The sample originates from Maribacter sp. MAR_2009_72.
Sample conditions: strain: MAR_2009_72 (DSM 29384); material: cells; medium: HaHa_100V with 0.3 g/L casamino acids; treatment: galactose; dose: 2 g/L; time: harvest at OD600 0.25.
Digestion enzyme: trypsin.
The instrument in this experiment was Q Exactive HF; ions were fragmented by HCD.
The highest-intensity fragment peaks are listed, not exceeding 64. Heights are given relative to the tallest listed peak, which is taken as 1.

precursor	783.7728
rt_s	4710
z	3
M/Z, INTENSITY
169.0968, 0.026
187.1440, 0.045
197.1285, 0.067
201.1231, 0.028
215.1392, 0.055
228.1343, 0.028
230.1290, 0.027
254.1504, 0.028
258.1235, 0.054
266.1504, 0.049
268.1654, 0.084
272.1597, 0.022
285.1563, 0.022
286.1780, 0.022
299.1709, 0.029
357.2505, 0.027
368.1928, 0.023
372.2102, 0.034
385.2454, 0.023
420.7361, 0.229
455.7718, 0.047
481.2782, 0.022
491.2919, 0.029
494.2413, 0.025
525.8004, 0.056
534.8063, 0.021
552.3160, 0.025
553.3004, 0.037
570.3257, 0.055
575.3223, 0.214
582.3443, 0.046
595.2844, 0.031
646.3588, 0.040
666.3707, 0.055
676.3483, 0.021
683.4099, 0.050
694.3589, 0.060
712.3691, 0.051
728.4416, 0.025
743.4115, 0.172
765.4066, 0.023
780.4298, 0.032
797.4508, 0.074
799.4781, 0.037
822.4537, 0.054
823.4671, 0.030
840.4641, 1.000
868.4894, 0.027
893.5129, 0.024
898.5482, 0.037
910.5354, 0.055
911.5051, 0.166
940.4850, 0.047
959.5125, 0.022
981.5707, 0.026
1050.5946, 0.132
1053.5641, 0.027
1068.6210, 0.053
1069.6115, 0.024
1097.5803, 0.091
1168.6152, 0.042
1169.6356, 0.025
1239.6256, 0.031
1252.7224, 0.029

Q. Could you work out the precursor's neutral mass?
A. Take the m/z, subtract 1.00728, multiply what remains by 3, and you get 2348.297 Da.

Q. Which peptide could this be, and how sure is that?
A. LTAVNAINLASLAWAPPAPMTVK, probability 99%

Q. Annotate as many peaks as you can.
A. 840.46 y8 | 420.74 y8²⁺ | 575.32 y5 | 743.41 y7 | 911.51 y9 | 1050.59 b11-H2O | 1097.58 y10 | 268.17 b3-H2O | 797.45 b8 | 197.13 b2-H2O | 910.54 b9 | 215.14 b2 | 570.33 b6 | 258.12 int. AW | 822.45 y8-H2O | 683.41 b7 | 266.15 int. APP | 187.14 a2 | 1168.62 y11 | 646.36 y6 | 553.30 b6-NH3 | 372.21 y7²⁺ | 780.43 b8-NH3 | 299.17 int. NAI | 1252.72 b13 | 201.12 int. SL | 228.13 int. IN | 254.15 int. TAV-H2O | 230.13 int. AW-CO | 357.25 a4 | 981.57 b10 | 169.10 int. AP | 494.24 int. PPAPM | 552.32 b6-H2O | 893.51 b9-NH3 | 385.25 b4 | 286.18 b3 | 272.16 int. TAV | 285.16 int. AVN | 481.28 b5-H2O

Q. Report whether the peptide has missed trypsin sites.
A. None were missed.